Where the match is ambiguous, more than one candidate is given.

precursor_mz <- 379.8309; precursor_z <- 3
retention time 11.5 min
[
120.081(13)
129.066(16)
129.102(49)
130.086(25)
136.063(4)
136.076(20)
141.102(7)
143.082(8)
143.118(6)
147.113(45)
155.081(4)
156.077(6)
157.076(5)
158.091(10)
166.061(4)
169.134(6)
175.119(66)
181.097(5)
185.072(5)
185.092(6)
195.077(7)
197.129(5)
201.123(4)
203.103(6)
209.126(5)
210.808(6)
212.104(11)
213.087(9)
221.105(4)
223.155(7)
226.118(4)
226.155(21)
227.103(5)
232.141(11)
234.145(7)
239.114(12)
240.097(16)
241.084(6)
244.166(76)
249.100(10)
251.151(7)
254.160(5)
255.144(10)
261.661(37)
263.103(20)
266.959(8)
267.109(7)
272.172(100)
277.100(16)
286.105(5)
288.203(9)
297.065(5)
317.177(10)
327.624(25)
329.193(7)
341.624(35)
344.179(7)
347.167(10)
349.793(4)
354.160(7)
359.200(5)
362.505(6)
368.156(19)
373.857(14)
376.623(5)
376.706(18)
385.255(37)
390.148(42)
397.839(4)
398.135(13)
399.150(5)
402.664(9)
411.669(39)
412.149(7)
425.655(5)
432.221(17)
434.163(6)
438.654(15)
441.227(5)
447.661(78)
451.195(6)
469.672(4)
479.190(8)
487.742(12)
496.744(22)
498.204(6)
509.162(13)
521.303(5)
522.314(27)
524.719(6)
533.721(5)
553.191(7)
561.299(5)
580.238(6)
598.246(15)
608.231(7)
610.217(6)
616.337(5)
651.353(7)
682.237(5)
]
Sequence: AAATAEEPDPK + a calcium ion in place of two protons (+37.947 Da) (site open)
Conf.: 40%
Precursor neutral mass: 1136.471 Da
Peaks accounted for: [(147.113, "y1"), (244.166, "y2"), (498.204, "y9++"), (533.721, "y10++"), (143.082, "b2"), (553.191, "b6"), (682.237, "b7"), (129.102, "y1-H2O"), (130.086, "y1-NH3"), (226.155, "y2-H2O"), (524.719, "y10-H2O++")]

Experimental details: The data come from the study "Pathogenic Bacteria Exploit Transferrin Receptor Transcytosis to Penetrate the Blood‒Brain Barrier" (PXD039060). The origin of the sample is Homo sapiens. Conditions of this sample: strain: HBMEC (human brain microvascular endothelial cells). The proteins underwent trypsin digestion. Fragmentation: HCD; instrument: Q Exactive HF.